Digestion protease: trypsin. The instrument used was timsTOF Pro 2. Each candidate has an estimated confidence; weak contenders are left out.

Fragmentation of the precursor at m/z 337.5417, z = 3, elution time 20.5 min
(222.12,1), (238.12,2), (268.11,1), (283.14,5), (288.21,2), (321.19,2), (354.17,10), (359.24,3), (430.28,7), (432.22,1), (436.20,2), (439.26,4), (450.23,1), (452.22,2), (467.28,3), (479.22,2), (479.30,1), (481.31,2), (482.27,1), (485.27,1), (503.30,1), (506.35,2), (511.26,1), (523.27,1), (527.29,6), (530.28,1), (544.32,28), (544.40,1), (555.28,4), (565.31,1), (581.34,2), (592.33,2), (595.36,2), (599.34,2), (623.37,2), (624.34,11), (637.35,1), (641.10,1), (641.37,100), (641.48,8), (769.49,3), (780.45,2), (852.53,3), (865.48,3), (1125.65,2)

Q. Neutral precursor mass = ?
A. Using (m/z − 1.00728) × 3, the mass is 1009.603 Da.

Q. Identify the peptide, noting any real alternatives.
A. LQKPNAAIR
Chance of being right: 99%

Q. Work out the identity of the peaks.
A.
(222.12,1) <n/a>, (238.12,2) <n/a>, (268.11,1) <n/a>, (283.14,5) <n/a>, (288.21,2) <n/a>, (321.19,2) <n/a>, (354.17,10) <PNAA internal>, (359.24,3) <y3+>, (430.28,7) <y4+>, (432.22,1) <n/a>, (436.20,2) <n/a>, (439.26,4) <n/a>, (450.23,1) <n/a>, (452.22,2) <n/a>, (467.28,3) <n/a>, (479.22,2) <n/a>, (479.30,1) <n/a>, (481.31,2) <n/a>, (482.27,1) <n/a>, (485.27,1) <n/a>, (503.30,1) <n/a>, (506.35,2) <n/a>, (511.26,1) <n/a>, (523.27,1) <n/a>, (527.29,6) <y5-NH3+>, (530.28,1) <n/a>, (544.32,28) <y5+>, (544.40,1) <n/a>, (555.28,4) <n/a>, (565.31,1) <n/a>, (581.34,2) <b5+>, (592.33,2) <n/a>, (595.36,2) <n/a>, (599.34,2) <n/a>, (623.37,2) <n/a>, (624.34,11) <y6-NH3+>, (637.35,1) <n/a>, (641.10,1) <n/a>, (641.37,100) <y6+>, (641.48,8) <n/a>, (769.49,3) <n/a>, (780.45,2) <n/a>, (852.53,3) <n/a>, (865.48,3) <n/a>, (1125.65,2) <n/a>

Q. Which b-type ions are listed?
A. b5.

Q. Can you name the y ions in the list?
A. y3, y4, y5 and y6.

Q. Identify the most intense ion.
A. Ion: y6+. m/z: 641.37. Corresponds to the last 6 residues (PNAAIR), charge 1+.